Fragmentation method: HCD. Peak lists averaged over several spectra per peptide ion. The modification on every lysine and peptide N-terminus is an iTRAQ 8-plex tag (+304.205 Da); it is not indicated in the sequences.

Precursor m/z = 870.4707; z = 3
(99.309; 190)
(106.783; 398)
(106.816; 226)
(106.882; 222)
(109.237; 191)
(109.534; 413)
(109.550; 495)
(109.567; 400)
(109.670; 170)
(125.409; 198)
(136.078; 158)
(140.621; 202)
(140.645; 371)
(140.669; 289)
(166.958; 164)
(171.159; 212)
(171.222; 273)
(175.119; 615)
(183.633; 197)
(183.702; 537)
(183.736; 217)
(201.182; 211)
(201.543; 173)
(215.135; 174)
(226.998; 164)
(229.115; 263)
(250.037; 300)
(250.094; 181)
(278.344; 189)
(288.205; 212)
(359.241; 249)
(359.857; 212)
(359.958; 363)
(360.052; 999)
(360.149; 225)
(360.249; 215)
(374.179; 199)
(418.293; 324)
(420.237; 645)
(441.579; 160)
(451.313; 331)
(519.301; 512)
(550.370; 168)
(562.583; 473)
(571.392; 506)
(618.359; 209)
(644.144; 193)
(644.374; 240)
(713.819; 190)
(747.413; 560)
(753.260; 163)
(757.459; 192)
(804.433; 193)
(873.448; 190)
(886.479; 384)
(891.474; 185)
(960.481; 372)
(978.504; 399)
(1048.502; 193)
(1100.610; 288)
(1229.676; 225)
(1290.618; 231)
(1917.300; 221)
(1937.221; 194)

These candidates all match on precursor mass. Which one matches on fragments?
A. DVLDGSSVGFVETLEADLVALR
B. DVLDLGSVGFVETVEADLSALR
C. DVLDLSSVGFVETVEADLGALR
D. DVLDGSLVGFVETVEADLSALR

A

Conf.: very strong, 99%
Ion assignments: 420.237 [b1], 175.119 [y1], 747.413 [b4], 519.301 [b2], 571.392 [y5], 978.504 [b7], 886.479 [y8], 960.481 [b7-18], 1100.610 [y10], 359.241 [y3], 1229.676 [y11], 288.205 [y2], 804.433 [b5], 757.459 [y7], 873.448 [b6-18], 891.474 [b6]